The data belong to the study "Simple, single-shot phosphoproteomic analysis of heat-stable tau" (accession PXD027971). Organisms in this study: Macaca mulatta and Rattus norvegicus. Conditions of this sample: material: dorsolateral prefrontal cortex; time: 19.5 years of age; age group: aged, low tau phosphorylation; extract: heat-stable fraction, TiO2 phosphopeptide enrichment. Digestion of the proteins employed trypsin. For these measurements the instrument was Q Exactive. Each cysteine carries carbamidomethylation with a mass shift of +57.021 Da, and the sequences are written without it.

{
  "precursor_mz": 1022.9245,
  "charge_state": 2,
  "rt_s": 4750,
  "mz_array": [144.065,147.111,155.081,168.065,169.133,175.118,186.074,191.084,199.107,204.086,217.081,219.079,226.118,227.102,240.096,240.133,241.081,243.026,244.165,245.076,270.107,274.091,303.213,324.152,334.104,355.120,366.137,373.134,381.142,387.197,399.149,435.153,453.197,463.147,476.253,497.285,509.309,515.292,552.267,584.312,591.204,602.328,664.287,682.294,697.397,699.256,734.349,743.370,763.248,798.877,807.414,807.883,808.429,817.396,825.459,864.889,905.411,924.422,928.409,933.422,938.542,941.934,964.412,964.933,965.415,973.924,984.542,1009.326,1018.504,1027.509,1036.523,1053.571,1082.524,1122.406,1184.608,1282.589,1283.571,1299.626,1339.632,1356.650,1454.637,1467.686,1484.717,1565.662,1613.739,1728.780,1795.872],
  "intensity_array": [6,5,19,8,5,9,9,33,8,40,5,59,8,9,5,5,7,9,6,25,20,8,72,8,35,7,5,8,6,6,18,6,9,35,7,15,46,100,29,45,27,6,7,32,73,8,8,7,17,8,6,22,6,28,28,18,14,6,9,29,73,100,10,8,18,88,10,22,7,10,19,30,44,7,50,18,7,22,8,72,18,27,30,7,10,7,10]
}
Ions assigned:
* 147.111 = y1 +K
* 303.213 = y2 +R
* 515.292 = y4 +PD
* 682.294 = y5 +S[+79.9663]
* 1036.523 = y8 +LQI
* 1282.589 = y10 +MD
* 1454.637 = y12 +GD
* 219.079 = b2 +M[+15.9949]A
* 334.104 = b3 +D
* 463.147 = b4 +E
* 591.204 = b5 +Q
* 763.248 = b7 +GD
* 1009.326 = b9 +MD
* 1122.406 = b10 +L
* 497.285 = y4-H2O
* 584.312 = y5-H3PO4
* 664.287 = y5-H2O
* 697.397 = y6-H3PO4
* 825.459 = y7-H3PO4
* 905.411 = y7-H2O
* 938.542 = y8-H3PO4
* 1018.504 = y8-H2O
* 1053.571 = y9-H3PO4
* 1184.608 = y10-H3PO4
* 1299.626 = y11-H3PO4
* 1356.650 = y12-H3PO4
* 1484.717 = y13-H3PO4
* 1565.662 = y13-NH3
* 1613.739 = y14-H3PO4
* 1728.780 = y15-H3PO4
* 864.889 = y15-H3PO4++
* 155.081 = b2-CH4SO
* 270.107 = b3-CH4SO
* 399.149 = b4-CH4SO
* 699.256 = b7-CH4SO
* 191.084 = a2
* 435.153 = a4
* 973.924 = parent-H3PO4++
* 217.081 = int DE-CO
* 245.076 = int DE
* 373.134 = int DEQ
Best candidate: M[+15.9949]ADEQGDMDLQIS[+79.9663]PDRK
Conf.: confident, 99%
Other contenders: none
Modifications: oxidation on M1 and phosphorylation on S13
Formula: C78H130N23O35PS2
Error: +3.2 ppm
Backbone bonds with an ion: 11 of 16
Order not fixed by the main ion series: M1-A2, G6-D7, M8-D9, Q11-I12, P14-D15